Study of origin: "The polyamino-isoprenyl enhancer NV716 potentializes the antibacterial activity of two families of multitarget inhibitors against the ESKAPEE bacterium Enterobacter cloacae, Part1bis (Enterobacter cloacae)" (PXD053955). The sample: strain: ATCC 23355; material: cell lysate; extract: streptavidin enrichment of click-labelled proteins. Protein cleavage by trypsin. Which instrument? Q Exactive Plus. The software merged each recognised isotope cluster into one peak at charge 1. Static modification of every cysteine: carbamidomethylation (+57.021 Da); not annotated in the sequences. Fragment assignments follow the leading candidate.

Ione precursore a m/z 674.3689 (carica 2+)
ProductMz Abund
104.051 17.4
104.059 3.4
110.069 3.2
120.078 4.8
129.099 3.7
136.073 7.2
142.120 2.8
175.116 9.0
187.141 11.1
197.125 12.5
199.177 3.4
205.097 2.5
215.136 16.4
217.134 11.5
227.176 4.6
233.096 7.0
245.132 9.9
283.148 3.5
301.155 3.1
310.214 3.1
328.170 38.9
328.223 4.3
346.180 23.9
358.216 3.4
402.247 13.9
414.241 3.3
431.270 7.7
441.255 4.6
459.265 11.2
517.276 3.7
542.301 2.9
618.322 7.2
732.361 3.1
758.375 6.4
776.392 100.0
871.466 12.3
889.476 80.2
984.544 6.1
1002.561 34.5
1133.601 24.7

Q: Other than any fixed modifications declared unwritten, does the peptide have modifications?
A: The answer is no.

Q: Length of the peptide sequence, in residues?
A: 12 amino acid residues.

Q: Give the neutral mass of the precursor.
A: 1346.723 Da, calculated as (m/z − 1.00728) × 2.

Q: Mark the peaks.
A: internal-LL at 227.176 | internal-TM at 233.096 | internal-ML at 245.132 | internal-LLT-H2O at 310.214 | b3-H2O at 328.170 | internal-LLT at 328.223 | b3 at 346.180 | internal-MLL at 358.216 | y3 at 402.247 | a4 at 431.270 | b4-H2O at 441.255 | b4 at 459.265 | y4 at 517.276 | y5 at 618.322 | y7-H2O at 758.375 | y7 at 776.392 | y8-H2O at 871.466 | y8 at 889.476 | y9-H2O at 984.544 | y9 at 1002.561 | y10 at 1133.601

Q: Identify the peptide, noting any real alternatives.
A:
1) LTMLLTGTDNIR | near certain

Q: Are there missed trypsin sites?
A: No, none.

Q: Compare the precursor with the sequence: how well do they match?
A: Referenced to the computed m/z of 674.3687, the error is +0.3 ppm.

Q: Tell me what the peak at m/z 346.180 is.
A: The signal at m/z 346.180 is annotated b3: the first 3 residues (LTM), charge 1+.

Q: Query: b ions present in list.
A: b3 and b4.